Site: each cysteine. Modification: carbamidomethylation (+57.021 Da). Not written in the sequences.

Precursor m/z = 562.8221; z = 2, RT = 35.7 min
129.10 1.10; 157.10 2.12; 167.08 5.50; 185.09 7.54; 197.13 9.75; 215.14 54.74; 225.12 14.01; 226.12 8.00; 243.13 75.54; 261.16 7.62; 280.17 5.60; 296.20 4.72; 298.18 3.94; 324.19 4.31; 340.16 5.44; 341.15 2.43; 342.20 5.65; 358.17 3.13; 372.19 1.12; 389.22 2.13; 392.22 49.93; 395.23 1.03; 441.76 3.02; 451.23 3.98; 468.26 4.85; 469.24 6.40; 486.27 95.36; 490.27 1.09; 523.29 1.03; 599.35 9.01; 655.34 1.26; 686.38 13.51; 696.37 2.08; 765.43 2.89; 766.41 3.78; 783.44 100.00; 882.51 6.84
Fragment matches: 261.16 y2 | 389.22 y3 | 486.27 y4 | 599.35 y5 | 686.38 y6 | 783.44 y7 | 392.22 y7^2 | 882.51 y8 | 441.76 y8^2 | 243.13 b2 | 342.20 b3 | 129.10 y1-H2O | 372.19 y3-NH3 | 468.26 y4-H2O | 469.24 y4-NH3 | 765.43 y7-H2O | 766.41 y7-NH3 | 225.12 b2-H2O | 324.19 b3-H2O | 215.14 a2 | 157.10 internal PS-CO | 167.08 internal PS-H2O | 185.09 internal PS | 197.13 internal VP | 226.12 internal PQ | 280.17 internal PSI-H2O | 298.18 internal PSI | 340.16 internal PQN | 395.23 internal PSIP | 523.29 internal PSIPQ
Proposed sequence: ELVPSIPQNK
Chance of being right: 99%
Also possible: n/a
Monoisotopic mass: 1123.6237 Da; Mass error: +5.3 ppm; Share of listed intensity explained: 96%; Backbone bonds with an ion: 7 of 9; Protein match: DNA-binding protein inhibitor ID-2 (ID2, Q02363); Protein's organism: Homo sapiens

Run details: Sample source (organism): Homo sapiens. Proteins were subjected to digestion with trypsin. Fragmentation mode: HCD.